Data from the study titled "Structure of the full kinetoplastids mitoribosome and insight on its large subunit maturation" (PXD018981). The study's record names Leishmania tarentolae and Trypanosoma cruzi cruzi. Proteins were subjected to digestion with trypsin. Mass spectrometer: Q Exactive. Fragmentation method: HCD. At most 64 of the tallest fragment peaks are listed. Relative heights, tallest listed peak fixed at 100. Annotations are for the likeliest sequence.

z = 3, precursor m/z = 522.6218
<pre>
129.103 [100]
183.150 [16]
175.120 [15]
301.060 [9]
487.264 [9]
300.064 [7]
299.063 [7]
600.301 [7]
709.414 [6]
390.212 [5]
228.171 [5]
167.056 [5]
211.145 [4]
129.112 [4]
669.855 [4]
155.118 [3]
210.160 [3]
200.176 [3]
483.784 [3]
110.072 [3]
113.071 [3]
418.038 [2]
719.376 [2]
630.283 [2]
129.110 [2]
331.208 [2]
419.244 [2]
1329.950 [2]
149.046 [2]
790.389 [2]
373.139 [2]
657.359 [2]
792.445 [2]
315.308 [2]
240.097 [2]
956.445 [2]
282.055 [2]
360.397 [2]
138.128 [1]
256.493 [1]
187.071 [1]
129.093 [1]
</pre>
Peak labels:
175.12	y_1 +R
331.21	y_3 +GV
709.41	y_6 +HQI
483.78	y_8^2 +TR
669.86	y_12^2
719.38	y_13^2 +V
228.17	b_2 +KV
600.30	b_6
210.16	b_2-18
211.15	b_2-17
200.18	a_2
373.14	AGED internal
110.07	Imm-H
129.11	Imm-R
Peptide: KVAGEDTRHQIGVR, probability 90%
Elemental formula: C65H112N24O21
Precursor mass error: +0.1 ppm
Share of listed intensity explained: 24%
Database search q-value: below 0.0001
Species: Leishmania tarentolae
Order taken from the database: A3-D6, T7-R8, H9-I11, G12-V13